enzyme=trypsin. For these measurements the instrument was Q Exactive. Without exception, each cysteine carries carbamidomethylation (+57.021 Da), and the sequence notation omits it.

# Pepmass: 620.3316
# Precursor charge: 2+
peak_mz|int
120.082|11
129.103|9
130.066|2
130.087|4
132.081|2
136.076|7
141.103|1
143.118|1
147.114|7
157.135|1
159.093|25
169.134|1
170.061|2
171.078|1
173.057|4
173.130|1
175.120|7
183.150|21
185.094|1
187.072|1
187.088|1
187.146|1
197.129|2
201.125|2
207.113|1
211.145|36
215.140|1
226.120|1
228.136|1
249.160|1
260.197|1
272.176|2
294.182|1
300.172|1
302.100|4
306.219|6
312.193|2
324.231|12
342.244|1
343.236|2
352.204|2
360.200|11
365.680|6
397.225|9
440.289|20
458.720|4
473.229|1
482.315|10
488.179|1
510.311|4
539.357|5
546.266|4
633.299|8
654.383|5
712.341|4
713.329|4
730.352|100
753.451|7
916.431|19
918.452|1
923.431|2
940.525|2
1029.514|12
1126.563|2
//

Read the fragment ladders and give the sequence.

With m/z 620.3316 and charge 2+, the precursor has a neutral mass of 1238.649 Da.

y ladder (C-terminus first), start = water + proton (19.018):
y1 175.120: +156.102 = R
y3 360.200: +185.080 = maybe A + N, or G + Q; order not shown
y(n) 546.266: +186.066 = maybe W, or A + D, or E + G; order not shown
y(n) 633.299: +87.033 = S
y(n) 730.352: +97.053 = P
y(n) 916.431: +186.079 = W
y(n) 1029.514: +113.083 = L/I
y(n) 1126.563: +97.049 = P
Remainder from the last y ion to MH+: 113.09 = L/I

Reading from the N-terminal end, the b series starts at a proton (1.007):
b2 211.145: +210.138 = maybe L/I + P; order not shown
b3 324.231: +113.086 = L/I
b4 510.311: +186.080 = W

What the steps support is LPLWPS(186.066 Da)(185.080 Da)R; they leave the rest open. Mass does not tell L from I, so L stands for either.

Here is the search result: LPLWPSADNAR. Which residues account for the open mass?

186.066 = AD (calculated 186.064)
185.080 = NA (calculated 185.080)
Calculated mass 1238.641 Da; observed 1238.649 Da.

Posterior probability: 99%
Fragment annotation:
* 730.35 = y7
* 211.15 = b2
* 159.09 = immonium W
* 183.15 = a2
* 916.43 = y8
* 1029.51 = y9
* 324.23 = b3
* 360.20 = y3
* 482.32 = a4
* 397.23 = internal-PLW
* 633.30 = y6
* 175.12 = y1
* 365.68 = y7++
* 306.22 = b3-H2O
* 510.31 = b4
* 712.34 = y7-H2O
* 713.33 = y7-NH3
* 546.27 = y5
* 458.72 = y8++
* 272.18 = internal-LW-CO
* 1126.56 = y10
* 187.07 = internal-AD
* 300.17 = internal-LW
* 185.09 = internal-PS